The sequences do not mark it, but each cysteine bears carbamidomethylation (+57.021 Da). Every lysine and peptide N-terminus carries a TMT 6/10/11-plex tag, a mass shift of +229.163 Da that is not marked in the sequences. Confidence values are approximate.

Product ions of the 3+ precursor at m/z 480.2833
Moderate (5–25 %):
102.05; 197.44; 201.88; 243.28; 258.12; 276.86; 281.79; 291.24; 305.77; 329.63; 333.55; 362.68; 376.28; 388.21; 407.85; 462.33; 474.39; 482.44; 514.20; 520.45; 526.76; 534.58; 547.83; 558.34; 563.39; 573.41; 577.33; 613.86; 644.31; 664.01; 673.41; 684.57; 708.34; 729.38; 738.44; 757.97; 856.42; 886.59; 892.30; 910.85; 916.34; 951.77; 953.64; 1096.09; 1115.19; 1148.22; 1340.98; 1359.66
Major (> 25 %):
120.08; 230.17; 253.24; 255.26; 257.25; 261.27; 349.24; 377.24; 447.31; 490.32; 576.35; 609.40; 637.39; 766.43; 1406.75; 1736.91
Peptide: FIFEPEAK
Confidence: 0.99
Elemental formula: C64[13C]8H109N11[15N]2O17 | Explained intensity: 47% | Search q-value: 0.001 | Precursor neutral mass: 1437.828 Da | Order not fixed by the main ion series: none
Fragment ions:
376.28  y(1)
447.31  y(2)
576.35  y(3)
673.41  y(4)
377.24  b(1)
490.32  b(2)
637.39  b(3)
766.43  b(4)
558.34  y(3)-H2O
349.24  a(1)
462.33  a(2)
609.40  a(3)
738.44  a(4)
102.05  immonium E
120.08  immonium F
230.17  intact tag

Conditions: The sample analysed here came from Mytilus galloprovincialis. The proteins had been digested by trypsin. Tandem mass spectra were obtained on LTQ Orbitrap Elite.